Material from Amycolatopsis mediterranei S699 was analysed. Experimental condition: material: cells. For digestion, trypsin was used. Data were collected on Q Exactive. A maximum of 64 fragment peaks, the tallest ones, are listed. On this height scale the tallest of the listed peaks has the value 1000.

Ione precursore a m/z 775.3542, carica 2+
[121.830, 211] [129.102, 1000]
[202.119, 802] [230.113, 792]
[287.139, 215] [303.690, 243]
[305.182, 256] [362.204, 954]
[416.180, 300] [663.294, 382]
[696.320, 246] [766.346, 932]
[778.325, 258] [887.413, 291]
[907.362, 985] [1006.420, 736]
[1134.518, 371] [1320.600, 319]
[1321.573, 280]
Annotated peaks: 305.182 is y3+ +GTK, 362.204 is y4+ +G, 663.294 is y7+ +EGD, 778.325 is y8+ +D, 907.362 is y9+ +E, 1006.420 is y10+ +V, 1134.518 is y11+ +K, 1320.600 is y13+ +GE, 696.320 is y14++ +A, 230.113 is b2+ +[Carbamidomethyl]-TA, 287.139 is b3+ +G, 416.180 is b4+ +E, 887.413 is b8+, 129.102 is y1-H2O+, 202.119 is a2+, 766.346 is precursor-H2O++
Candidate: [Carbamidomethyl]-TAGEKVEDEGDGGTK
Estimated confidence: 0.85
Next best: nothing close
Chemical formula: C61H100N18O29
Mass error: +2.2 ppm
Cleavages seen: 10 of 14
Protein: Electron transfer flavoprotein subunit beta (RAM_08400, A0A9R0U750)
Location: 236-250
Observed mass: 1548.694 Da